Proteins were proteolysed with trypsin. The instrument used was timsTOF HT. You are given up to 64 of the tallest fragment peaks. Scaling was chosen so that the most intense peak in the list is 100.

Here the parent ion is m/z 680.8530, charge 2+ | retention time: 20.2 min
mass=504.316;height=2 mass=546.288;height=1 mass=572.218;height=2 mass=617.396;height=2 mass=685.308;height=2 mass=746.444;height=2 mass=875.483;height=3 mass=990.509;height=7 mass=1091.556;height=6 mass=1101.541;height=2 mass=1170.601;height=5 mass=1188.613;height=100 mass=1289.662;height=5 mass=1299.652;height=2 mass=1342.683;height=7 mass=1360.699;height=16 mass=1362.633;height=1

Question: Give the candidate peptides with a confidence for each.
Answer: ATPTDEEIATGKK, very high

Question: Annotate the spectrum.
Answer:
ion	m/z
y5	504.316
y10^2+	546.288
internal-PTDEE	572.218
y6	617.396
internal-PTDEEI	685.308
y7	746.444
y8	875.483
y9	990.509
y10	1091.556
y11-18	1170.601
y11	1188.613
y12	1289.662
p	1360.699

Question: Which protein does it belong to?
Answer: Peptidylprolyl isomerase (D1632_14250, A0A3M7L9P6), residues 292 to 304; the same sequence is also encoded elsewhere (other genes: 1).